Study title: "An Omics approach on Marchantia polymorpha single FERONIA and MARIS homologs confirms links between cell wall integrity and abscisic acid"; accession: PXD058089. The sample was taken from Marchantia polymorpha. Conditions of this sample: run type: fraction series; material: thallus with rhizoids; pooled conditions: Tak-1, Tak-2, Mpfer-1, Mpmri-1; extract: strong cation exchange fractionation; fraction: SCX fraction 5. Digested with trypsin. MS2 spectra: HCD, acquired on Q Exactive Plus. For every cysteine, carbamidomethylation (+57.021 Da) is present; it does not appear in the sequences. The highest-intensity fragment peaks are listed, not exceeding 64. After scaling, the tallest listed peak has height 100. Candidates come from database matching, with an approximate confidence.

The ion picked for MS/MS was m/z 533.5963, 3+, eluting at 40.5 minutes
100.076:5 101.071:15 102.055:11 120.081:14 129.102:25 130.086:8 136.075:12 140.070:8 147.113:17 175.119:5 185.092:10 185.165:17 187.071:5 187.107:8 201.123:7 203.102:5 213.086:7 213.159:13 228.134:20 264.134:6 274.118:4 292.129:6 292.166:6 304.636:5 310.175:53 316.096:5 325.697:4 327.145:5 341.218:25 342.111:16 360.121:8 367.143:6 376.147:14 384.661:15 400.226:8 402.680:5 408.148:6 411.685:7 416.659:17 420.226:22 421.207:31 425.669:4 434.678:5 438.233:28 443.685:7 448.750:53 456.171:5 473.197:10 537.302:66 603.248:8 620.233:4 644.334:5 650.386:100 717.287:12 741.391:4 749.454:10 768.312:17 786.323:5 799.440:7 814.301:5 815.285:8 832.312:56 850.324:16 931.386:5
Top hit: ETM[Oxidation]KDNDVLVQYK [confident, 99%]
Elemental formula: C68H111N17O25S | Error: +0.8 ppm | Protein: Importin N-terminal domain-containing protein (Mp_7g03970, A0AAF6BVX9) | Taxon: Marchantia polymorpha | Neutral mass: 1597.767 Da | Stretches of unproven order: E1-D7
Labelled peaks: 650.386 y5, 537.302 y4, 832.312 b7-H2O, 310.175 y2, 421.207 y3-NH3, 438.233 y3, 129.102 y1-H2O, 341.218 int. LVQ, 420.226 y3-H2O, 228.134 int. VQ, 416.659 b7-H2O 2+, 185.165 int. VL-CO, 147.113 y1, 850.324 b7, 101.071 immonium Q, 213.159 int. VL, 717.287 b6-H2O, 136.075 immonium Y, 102.055 a1, 749.454 y6, 473.197 int. KDND, 360.121 b3-H2O, 130.086 y1-NH3, 603.248 b5-H2O, 213.086 b2-H2O, 264.134 int. QY-CO, 292.166 y2-H2O, 292.129 int. QY, 203.102 a2, 931.386 b8-H2O, 786.323 b7-CH4SO, 325.697 y5 2+, 425.669 b7 2+